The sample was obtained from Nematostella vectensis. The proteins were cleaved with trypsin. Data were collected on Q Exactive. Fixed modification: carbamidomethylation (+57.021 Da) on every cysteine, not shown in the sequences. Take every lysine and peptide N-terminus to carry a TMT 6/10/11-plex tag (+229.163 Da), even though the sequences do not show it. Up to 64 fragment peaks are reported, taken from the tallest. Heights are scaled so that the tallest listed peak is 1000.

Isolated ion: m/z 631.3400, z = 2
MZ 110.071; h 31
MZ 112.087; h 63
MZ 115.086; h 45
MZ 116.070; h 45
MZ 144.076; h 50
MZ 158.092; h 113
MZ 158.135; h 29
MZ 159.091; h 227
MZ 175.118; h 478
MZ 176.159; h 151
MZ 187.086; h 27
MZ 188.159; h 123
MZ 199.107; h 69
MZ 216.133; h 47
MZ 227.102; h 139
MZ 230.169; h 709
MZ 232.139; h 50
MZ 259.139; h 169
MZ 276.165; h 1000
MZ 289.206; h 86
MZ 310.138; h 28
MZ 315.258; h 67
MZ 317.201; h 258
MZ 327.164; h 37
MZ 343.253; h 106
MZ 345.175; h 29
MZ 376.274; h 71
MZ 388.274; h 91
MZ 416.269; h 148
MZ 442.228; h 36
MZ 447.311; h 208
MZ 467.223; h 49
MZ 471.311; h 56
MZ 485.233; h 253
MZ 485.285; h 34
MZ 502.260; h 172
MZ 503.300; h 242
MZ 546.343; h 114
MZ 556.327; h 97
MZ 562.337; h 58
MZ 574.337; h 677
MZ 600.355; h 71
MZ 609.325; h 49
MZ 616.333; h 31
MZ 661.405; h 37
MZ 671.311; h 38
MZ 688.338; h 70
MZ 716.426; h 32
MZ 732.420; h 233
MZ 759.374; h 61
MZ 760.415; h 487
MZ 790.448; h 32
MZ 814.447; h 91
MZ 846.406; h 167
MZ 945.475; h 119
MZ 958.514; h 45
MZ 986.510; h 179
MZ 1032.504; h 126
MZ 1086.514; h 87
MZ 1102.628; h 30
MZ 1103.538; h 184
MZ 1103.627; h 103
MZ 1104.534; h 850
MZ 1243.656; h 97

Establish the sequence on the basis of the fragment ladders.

At charge 2+, a precursor m/z of 631.3400 gives a neutral mass of 1260.665 Da.

y-ion series, C-terminus onward, starting at 19.018 (water plus a proton):
y1 175.118: +156.100 = R
y2 276.165: +101.047 = T
y4 502.260: +226.095 = a gap that could be E + P
y5 688.338: +186.078 = W
y6 759.374: +71.036 = A
y7 846.406: +87.032 = S
y8 945.475: +99.069 = V
MH+ minus the last y ion: 316.20 = S with the terminal +229.16

We read the b series from the N-terminus, starting from a proton (1.007):
b1 317.201: +316.194 = S with the terminal +229.16
b2 416.269: +99.068 = V
b3 503.300: +87.031 = S
b4 574.337: +71.037 = A
b5 760.415: +186.078 = W
b7 986.510: +226.095 = a gap that could be E + P
MH+ less water exceeds the last b ion by 257.15, corresponding to a gap that could be R + T

That gives SVSAW(226.095 Da)TR; these steps do not settle the rest.

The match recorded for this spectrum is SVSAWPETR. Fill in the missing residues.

PE accounts for the 226.095 gap (calc. 226.095).
Its calculated mass is 1260.667 Da, and the precursor gives 1260.665.

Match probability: 99%
Peak assignments:
mz,ion
112.087,imm. R-NH3
158.092,y_1-NH3
159.091,imm. W
175.118,y_1
199.107,internal PE-CO
227.102,internal PE
230.169,cleaved tag
259.139,y_2-NH3
276.165,y_2
289.206,a_1
317.201,b_1
388.274,a_2
416.269,b_2
485.233,y_4-NH3
485.285,b_3-H2O
502.260,y_4
503.300,b_3
546.343,a_4
556.327,b_4-H2O
574.337,b_4
671.311,y_5-NH3
688.338,y_5
732.420,a_5
759.374,y_6
760.415,b_5
846.406,y_7
945.475,y_8
958.514,a_7
986.510,b_7